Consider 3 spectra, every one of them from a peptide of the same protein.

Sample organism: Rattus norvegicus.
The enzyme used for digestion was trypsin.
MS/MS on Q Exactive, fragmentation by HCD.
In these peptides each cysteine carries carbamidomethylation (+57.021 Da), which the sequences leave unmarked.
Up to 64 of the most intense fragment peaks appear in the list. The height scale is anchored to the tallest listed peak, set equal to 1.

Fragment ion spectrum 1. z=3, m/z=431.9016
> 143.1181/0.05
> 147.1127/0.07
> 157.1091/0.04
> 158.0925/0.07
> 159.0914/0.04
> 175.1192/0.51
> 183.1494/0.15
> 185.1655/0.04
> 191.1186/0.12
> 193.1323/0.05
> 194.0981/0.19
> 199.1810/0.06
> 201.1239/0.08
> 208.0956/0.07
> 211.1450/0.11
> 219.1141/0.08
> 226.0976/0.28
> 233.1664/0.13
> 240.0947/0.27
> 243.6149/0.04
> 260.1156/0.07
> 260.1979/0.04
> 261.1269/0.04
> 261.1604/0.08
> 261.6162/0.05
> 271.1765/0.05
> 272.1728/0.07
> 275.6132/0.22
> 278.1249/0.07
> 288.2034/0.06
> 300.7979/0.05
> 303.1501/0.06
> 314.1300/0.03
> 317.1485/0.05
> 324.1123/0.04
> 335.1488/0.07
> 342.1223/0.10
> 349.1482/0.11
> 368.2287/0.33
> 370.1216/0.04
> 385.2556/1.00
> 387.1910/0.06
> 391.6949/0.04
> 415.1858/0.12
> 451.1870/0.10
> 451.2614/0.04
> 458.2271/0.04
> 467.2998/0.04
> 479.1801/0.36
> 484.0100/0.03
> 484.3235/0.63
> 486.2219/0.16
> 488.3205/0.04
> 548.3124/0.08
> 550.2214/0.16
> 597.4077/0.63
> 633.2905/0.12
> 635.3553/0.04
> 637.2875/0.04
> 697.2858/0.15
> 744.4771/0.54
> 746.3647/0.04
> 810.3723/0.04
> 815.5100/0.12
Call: HGM(ox)HAFIVPIR [confident, 99%]
Annotation: 175.1192 = y1, 288.2034 = y2, 385.2556 = y3, 193.1323 = y3++, 484.3235 = y4, 597.4077 = y5, 744.4771 = y6, 815.5100 = y7, 342.1223 = b3, 479.1801 = b4, 240.0947 = b4++, 550.2214 = b5, 275.6132 = b5++, 697.2858 = b6, 349.1482 = b6++, 810.3723 = b7, 157.1091 = y1-H2O, 158.0925 = y1-NH3, 271.1765 = y2-NH3, 368.2287 = y3-NH3, 467.2998 = y4-NH3, 278.1249 = b3-CH4SO, 324.1123 = b3-H2O, 415.1858 = b4-CH4SO, 486.2219 = b5-CH4SO, 633.2905 = b6-CH4SO, 314.1300 = a3, 451.1870 = a4, 183.1494 = internal-PI-CO, 191.1186 = internal-AF-CO, 211.1450 = internal-PI, 219.1141 = internal-AF, 233.1664 = internal-FI-CO, 261.1604 = internal-FI

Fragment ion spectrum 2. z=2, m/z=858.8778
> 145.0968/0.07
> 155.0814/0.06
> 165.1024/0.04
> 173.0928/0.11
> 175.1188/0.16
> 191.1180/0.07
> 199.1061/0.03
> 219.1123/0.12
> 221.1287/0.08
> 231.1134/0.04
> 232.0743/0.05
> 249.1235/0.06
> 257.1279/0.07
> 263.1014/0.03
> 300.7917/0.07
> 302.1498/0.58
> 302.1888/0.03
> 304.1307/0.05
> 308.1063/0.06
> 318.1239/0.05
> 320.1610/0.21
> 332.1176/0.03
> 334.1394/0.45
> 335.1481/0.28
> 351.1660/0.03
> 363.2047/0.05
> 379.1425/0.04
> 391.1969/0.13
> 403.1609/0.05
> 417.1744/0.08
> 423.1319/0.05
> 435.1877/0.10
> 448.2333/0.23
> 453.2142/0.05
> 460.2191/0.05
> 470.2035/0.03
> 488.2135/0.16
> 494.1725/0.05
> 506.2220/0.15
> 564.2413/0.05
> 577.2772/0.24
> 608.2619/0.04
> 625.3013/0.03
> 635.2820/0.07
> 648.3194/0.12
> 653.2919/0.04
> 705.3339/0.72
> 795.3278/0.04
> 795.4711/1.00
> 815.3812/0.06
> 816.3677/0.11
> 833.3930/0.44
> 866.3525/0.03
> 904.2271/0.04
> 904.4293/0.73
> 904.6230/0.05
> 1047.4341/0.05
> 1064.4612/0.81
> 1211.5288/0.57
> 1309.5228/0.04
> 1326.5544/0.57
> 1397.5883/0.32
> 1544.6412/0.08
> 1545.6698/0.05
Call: ATFADFCAQGAEICR [confident, 99%]
Annotation: 175.1188 = y1, 335.1481 = y2, 448.2333 = y3, 577.2772 = y4, 705.3339 = y6, 833.3930 = y7, 904.4293 = y8, 1064.4612 = y9, 1211.5288 = y10, 1326.5544 = y11, 1397.5883 = y12, 173.0928 = b2, 320.1610 = b3, 391.1969 = b4, 506.2220 = b5, 653.2919 = b6, 318.1239 = y2-NH3, 815.3812 = y7-H2O, 816.3677 = y7-NH3, 1047.4341 = y9-NH3, 1309.5228 = y11-NH3, 155.0814 = b2-H2O, 302.1498 = b3-H2O, 488.2135 = b5-H2O, 635.2820 = b6-H2O, 866.3525 = b8-H2O, 145.0968 = a2, 363.2047 = a4, 625.3013 = a6, 191.1180 = internal-FA-CO, 219.1123 = internal-FA, 221.1287 = internal-TF-CO, 231.1134 = internal-TF-H2O, 232.0743 = internal-CA, 249.1235 = internal-TF, 263.1014 = internal-DF, 308.1063 = internal-FC, 334.1394 = internal-FAD, 379.1425 = internal-FCA, 403.1609 = internal-EIC, 423.1319 = internal-DFC, 435.1877 = internal-TFAD, 494.1725 = internal-ADFC

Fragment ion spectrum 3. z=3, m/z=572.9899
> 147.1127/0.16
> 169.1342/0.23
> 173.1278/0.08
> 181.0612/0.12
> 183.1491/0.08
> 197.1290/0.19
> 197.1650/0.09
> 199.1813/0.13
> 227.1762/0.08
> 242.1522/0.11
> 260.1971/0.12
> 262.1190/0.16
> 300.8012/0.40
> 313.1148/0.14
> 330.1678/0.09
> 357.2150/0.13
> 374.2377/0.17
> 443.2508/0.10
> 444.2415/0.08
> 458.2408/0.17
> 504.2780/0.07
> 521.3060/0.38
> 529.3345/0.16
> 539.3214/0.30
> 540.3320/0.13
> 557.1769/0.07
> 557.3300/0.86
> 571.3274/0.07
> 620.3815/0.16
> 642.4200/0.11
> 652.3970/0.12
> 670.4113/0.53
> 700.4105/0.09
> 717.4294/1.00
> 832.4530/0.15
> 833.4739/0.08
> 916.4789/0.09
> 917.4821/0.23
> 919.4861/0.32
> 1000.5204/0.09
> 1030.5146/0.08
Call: KVESIIQSDPVFNLK [confident, 99%]
Annotation: 147.1127 = y1, 260.1971 = y2, 374.2377 = y3, 521.3060 = y4, 620.3815 = y5, 717.4294 = y6, 832.4530 = y7, 919.4861 = y8, 357.2150 = b3, 444.2415 = b4, 557.3300 = b5, 670.4113 = b6, 443.2508 = b8++, 1000.5204 = b9, 504.2780 = y4-NH3, 700.4105 = y6-NH3, 1030.5146 = y9-NH3, 539.3214 = b5-H2O, 652.3970 = b6-H2O, 529.3345 = a5, 642.4200 = a6, 169.1342 = internal-PV-CO, 197.1290 = internal-PV, 199.1813 = internal-II-CO, 227.1762 = internal-II, 262.1190 = internal-FN, 330.1678 = internal-ESI, 458.2408 = internal-PVFN

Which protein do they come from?
Peroxisomal acyl-coenzyme A oxidase 2 (Acox2, P97562).

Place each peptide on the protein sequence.
KVESIIQSDPVFNLK (52-66), HGMHAFIVPIR (215-225), ATFADFCAQGAEICR (395-409).

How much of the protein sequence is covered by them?
41 of the 681 residues, or 6%.